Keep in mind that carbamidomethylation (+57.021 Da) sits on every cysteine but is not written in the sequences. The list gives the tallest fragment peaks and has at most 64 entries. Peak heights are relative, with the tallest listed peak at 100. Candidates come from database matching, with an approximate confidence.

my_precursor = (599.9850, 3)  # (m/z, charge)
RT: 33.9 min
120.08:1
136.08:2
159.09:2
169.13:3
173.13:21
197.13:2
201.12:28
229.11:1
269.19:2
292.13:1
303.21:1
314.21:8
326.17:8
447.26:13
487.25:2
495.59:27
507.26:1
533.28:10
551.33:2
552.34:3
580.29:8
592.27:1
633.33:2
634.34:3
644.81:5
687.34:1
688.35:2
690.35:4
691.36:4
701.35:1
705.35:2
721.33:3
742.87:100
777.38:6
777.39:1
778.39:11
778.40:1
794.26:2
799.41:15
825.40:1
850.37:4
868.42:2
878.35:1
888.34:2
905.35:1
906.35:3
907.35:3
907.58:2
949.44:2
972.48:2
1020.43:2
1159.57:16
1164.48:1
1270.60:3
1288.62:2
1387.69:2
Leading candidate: SLLPVEPLVEECEKR, almost certain
Elemental formula: C78H132N20O26S | Intensity explained: 74%
Identified fragments: 169.13 is internal PV-CO, 173.13 is a2, 197.13 is internal PV, 201.12 is b2, 303.21 is y2, 314.21 is b3, 326.17 is internal PVE, 495.59 is y12+++, 533.28 is y13+++, 580.29 is y9++, 644.81 is y10++, 721.33 is y5, 742.87 is y12++, 799.41 is y13++, 850.37 is y6, 949.44 is y7, 1159.57 is y9, 1270.60 is y10-H2O, 1288.62 is y10, 1387.69 is y11

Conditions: The origin of the sample is Actinidia chinensis. Proteolytic enzyme: trypsin. Measurements were performed with TripleTOF 6600 as the instrument.